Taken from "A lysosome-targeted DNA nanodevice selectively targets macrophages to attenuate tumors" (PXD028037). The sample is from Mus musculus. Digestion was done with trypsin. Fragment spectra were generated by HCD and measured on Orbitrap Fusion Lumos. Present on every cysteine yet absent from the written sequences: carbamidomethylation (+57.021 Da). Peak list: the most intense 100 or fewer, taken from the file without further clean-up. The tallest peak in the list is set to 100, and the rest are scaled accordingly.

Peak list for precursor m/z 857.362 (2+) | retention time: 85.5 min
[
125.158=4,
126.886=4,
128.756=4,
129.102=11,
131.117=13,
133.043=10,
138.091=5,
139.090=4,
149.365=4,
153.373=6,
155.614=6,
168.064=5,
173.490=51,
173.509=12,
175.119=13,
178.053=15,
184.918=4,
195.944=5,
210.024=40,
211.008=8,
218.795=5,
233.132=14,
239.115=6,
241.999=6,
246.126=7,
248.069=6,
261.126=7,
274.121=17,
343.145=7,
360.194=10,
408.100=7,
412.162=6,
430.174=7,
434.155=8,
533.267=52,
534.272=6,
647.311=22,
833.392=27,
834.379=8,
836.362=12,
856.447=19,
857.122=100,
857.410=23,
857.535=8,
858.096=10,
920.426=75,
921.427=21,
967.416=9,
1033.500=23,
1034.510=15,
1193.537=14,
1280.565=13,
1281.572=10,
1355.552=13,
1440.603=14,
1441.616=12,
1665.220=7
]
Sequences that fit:
#1 LCCSCISWNPSSSR	0.99
Elemental formula: C68H108N22O24S3
Explained intensity: 44%
From protein: Nucleoporin SEH1 (Seh1l, Q8R2U0)
Location: 163-176
Species: Mus musculus
Precursor neutral mass: 1712.709 Da
Explained peaks:
- y1, 175.119
- y5, 533.267
- y6, 647.311
- y7, 833.392
- y8, 920.426
- y9, 1033.500
- y10, 1193.537
- y11, 1280.565
- y12, 1440.603
- b2, 274.121
- b3, 434.155
- a2, 246.126
- internal CS, 248.069
- internal CCS, 408.100
- immonium C(cam), 133.043
- y5 isotope, 534.272
- y8 isotope, 921.427
- y9 isotope, 1034.510
- y11 isotope, 1281.572
- y12 isotope, 1441.616